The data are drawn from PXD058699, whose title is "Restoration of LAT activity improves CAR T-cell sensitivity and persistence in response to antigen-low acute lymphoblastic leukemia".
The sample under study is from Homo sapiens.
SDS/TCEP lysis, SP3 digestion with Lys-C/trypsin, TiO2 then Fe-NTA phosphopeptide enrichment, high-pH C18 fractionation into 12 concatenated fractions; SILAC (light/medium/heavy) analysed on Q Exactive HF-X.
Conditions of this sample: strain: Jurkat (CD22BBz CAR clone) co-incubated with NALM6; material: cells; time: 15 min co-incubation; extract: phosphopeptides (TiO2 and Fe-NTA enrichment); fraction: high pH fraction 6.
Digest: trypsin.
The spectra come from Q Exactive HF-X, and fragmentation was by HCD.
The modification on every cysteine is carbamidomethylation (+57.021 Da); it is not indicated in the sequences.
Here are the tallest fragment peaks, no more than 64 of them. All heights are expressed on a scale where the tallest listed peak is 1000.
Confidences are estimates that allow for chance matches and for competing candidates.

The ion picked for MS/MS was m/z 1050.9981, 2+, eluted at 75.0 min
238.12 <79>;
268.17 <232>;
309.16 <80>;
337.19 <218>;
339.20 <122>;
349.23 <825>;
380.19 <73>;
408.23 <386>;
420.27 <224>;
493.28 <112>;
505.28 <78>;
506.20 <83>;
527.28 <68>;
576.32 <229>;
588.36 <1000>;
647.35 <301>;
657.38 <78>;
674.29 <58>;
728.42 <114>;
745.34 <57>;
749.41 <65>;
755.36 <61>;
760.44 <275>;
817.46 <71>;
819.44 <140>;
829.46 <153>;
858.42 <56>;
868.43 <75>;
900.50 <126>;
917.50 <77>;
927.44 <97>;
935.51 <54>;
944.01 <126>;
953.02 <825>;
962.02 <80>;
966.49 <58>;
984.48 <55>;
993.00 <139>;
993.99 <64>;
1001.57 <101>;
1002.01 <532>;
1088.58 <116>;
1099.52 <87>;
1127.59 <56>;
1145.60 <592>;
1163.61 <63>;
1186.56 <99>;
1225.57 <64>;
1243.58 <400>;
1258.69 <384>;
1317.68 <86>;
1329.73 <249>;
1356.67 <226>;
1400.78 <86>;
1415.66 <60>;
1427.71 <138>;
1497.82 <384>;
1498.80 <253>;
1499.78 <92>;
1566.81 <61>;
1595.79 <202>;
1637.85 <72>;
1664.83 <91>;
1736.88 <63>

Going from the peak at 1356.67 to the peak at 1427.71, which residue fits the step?
Measured gap 71.04 versus residue mass 71.04: a match to alanine (A).

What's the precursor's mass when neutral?
The neutral mass is 2099.982 Da, from (m/z − 1.00728) × 2.

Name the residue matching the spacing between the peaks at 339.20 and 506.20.
The difference is 167.00, which corresponds to serine (S) with phosphorylation, residue mass 167.00.

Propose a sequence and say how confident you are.
APVAS(+79.97)PAALGSTATAS(+79.97)PAAPAR(+6.02)
Certainty: 0.99
Not ruled out: -

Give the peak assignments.
y6: 588.36
y3: 349.23
y13-H3PO4: 1145.60
p-H3PO4++: 1002.01
y13: 1243.58
b5-H3PO4: 408.23
y14-H3PO4: 1258.69
y17-H3PO4: 1497.82
b8-H3PO4: 647.35
b9-H3PO4: 760.44
y15-H3PO4: 1329.73
b3: 268.17
b7-H3PO4: 576.32
y14: 1356.67
y4: 420.27
internal PAAP: 337.19
y17: 1595.79
y9-H3PO4: 829.46
y15: 1427.71
y10-H3PO4: 900.50
b4: 339.20
y12-H3PO4: 1088.58
y8-H3PO4: 728.42
y12: 1186.56
y9: 927.44
y18-H3PO4: 1664.83
y11: 1099.52
y16-H3PO4: 1400.78
b5: 506.20
y7-H3PO4: 657.38
b6-H3PO4: 505.28
y19-H3PO4++: 868.43
b10-H3PO4: 817.46
y17-H3PO4++: 749.41
y13-H2O: 1225.57
y7: 755.36
b16-H3PO4: 1415.66
y21-H3PO4++: 966.49
b7: 674.29
b8: 745.34
b9: 858.42

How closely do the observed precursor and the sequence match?
m/z calculated: 1050.9947. Resulting error: +3.2 ppm.

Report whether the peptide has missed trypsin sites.
Count: 0.

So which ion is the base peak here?
You are looking at y6 at m/z 588.36, which corresponds to the last 6 residues (PAAPAR), charge 1+.

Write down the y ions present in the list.
y3, y4, y6, y7, y9, y11, y12, y13, y14, y15 and y17.